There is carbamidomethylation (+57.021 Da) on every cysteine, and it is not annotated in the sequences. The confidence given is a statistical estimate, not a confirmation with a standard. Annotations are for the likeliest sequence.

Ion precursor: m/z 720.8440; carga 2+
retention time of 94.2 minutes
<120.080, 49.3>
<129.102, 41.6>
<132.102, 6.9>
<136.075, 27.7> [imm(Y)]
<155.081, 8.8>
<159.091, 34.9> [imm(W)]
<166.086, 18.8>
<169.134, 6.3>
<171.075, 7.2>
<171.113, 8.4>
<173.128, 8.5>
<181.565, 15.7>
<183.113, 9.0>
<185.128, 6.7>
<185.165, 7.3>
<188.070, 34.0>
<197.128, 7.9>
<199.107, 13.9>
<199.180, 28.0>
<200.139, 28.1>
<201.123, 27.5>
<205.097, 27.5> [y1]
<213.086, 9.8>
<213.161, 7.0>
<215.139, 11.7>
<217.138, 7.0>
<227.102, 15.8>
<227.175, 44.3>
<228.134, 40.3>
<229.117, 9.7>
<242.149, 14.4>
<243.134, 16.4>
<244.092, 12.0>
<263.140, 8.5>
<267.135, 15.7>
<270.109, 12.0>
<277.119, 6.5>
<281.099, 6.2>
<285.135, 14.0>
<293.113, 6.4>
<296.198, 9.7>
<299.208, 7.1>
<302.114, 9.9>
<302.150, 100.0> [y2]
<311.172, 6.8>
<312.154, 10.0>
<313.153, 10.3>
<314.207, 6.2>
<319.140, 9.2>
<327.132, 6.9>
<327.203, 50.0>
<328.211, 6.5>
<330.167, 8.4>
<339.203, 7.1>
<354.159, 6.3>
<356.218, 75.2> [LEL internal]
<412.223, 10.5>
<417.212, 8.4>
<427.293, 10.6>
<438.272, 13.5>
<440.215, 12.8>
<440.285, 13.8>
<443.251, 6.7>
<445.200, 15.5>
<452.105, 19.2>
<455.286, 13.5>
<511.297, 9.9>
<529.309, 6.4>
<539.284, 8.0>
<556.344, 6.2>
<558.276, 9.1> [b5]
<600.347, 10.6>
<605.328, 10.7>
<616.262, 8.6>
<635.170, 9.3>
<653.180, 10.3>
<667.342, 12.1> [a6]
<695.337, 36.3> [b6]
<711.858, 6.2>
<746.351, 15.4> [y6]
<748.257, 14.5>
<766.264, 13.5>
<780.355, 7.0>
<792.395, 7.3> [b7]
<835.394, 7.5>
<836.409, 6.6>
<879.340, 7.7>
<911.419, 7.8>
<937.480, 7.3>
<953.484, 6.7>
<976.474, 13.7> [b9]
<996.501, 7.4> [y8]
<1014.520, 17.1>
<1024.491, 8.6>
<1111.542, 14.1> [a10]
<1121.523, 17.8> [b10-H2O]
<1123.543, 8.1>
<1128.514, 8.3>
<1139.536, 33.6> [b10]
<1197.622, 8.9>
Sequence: SDLELHPPSYPW
Probability: 0.95
Error: +0.9 ppm
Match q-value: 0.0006
Protein match: Cytochrome c1, heme protein, mitochondrial (CYC1, P08574)
Residues: 85-96
Protein's organism: Homo sapiens
Order not fixed by the main ion series: S1-E4, P8-S9

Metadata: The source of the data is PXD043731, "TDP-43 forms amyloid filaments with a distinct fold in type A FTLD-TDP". The sample derives from Homo sapiens. The study determines cryo-EM structures of assembled TDP-43 filaments from prefrontal cortex of individuals with type A FTLD-TDP. Mass spectrometry of the sarkosyl-insoluble, pronase-treated filament fraction was used to identify post-translational modifications of assembled TDP-43. The two runs are STAGE-tip fractions of chymotryptic digests; there is no control group. Digest: chymotrypsin. The mass spectrometer used was Orbitrap Eclipse, with HCD as the fragmentation method.